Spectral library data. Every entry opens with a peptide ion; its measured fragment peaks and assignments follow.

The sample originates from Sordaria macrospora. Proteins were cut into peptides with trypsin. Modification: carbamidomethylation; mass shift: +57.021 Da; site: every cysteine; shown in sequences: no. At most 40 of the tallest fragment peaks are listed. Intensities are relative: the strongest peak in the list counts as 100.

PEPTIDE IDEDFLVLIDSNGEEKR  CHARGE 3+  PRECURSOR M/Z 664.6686
175.119: 19% y1+; 177.112: 14%; 183.113: 18%; 185.165: 15% LV-CO internal; 201.123: 34% a2+
210.025: 8%; 213.160: 15% LV internal; 229.118: 44% b2+; 233.164: 8% FL-CO internal; 235.107: 8% DF-CO internal
245.076: 22% DE internal; 261.159: 14% FL internal; 263.103: 13% DF internal; 303.213: 11% y2+; 304.162: 12%
360.103: 35% DED internal; 376.186: 21% DFL internal; 392.145: 18% EDF internal; 475.253: 9% DFLV internal; 505.230: 10% EDFL internal
507.171: 18% DEDF internal; 618.314: 11% y5+; 620.258: 19% b5+; 630.830: 12%; 719.326: 15%
819.395: 50% y7+; 832.407: 8% b7+; 838.466: 9%; 865.509: 15%; 887.407: 20%
917.391: 11% y8-NH3+; 934.425: 97% y8+; 940.460: 14%; 984.472: 36%; 1047.508: 77% y9+
1160.588: 100% y10+; 1259.658: 35% y11+; 1373.736: 10%; 1985.077: 19%; 2082.105: 54%
Reliability: near certain, 99%

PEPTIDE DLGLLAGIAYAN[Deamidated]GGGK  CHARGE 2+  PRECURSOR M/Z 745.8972
120.081: 25%; 129.103: 12% y1-H2O+; 136.076: 8% immonium Y; 143.118: 12% LG-CO internal; 159.092: 64%
171.113: 9% LG internal; 201.124: 27% a2+; 215.139: 8%; 229.118: 32% b2+; 284.196: 14% LGL internal
286.140: 100% b3+; 291.166: 10%; 299.102: 8%; 301.821: 20%; 312.192: 12%
316.130: 16%; 318.177: 31% y4+; 345.156: 11%; 362.204: 11%; 371.231: 23% a4+
399.223: 40% b4+; 433.202: 27% y5+; 470.261: 14%; 504.241: 23% y6+; 512.311: 8% b5+
528.223: 17%; 590.356: 14%; 606.273: 9%; 667.303: 33% y7+; 721.305: 27%
738.339: 51% y8+; 817.426: 12%; 834.385: 37%; 851.422: 13% y9+; 908.447: 54% y10+
946.443: 9%; 963.427: 32%; 979.481: 59% y11+; 1092.575: 14% y12+; 1093.567: 52%
Reliability: near certain, 99%